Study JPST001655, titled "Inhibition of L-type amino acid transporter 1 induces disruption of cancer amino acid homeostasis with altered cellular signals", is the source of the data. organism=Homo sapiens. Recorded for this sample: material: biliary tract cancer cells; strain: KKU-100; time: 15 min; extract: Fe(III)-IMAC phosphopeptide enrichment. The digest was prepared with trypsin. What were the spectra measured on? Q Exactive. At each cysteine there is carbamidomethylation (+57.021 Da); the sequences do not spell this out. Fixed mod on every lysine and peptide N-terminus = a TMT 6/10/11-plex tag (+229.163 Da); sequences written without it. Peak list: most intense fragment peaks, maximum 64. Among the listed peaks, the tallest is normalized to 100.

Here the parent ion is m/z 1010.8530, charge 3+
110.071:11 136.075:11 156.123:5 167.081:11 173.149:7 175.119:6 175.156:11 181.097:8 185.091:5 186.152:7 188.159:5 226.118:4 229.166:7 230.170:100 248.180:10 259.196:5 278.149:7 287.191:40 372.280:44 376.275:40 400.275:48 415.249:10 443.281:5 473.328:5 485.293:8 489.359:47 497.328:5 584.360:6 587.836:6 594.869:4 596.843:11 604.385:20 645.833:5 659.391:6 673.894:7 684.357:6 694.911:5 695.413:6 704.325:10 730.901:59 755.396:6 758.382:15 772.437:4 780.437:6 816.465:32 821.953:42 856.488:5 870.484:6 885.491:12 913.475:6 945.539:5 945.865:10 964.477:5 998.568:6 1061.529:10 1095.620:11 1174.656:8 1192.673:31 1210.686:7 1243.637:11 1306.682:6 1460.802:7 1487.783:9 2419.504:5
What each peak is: {"167.081": "internal PS-H2O", "185.091": "internal PS", "230.170": "whole tag", "259.196": "a1", "287.191": "b1", "372.280": "a2", "376.275": "y1", "400.275": "b2", "489.359": "y2", "497.328": "b3", "584.360": "b4", "596.843": "y9-H3PO4²⁺", "604.385": "y3", "645.833": "y9²⁺", "730.901": "b10²⁺", "772.437": "b6", "780.437": "b11²⁺", "816.465": "y5", "821.953": "b12-H3PO4²⁺", "870.484": "b13-H3PO4²⁺", "885.491": "y6-H3PO4", "998.568": "y7-H3PO4", "1095.620": "y8-H3PO4", "1192.673": "y9-H3PO4", "1460.802": "b10"}
Assignment: GLPSTSSKEDVT(ph)PPLS(ph)PDDLK (very strong)
Formula: C118[13C]12H217N26[15N]3O48P2 | Precursor mass error: +5.0 ppm | Backbone bonds with an ion: 12 of 20 | Organism: Homo sapiens | Residues the ladder does not order: T5-S6, S7-D10, P13-S16, P17-D18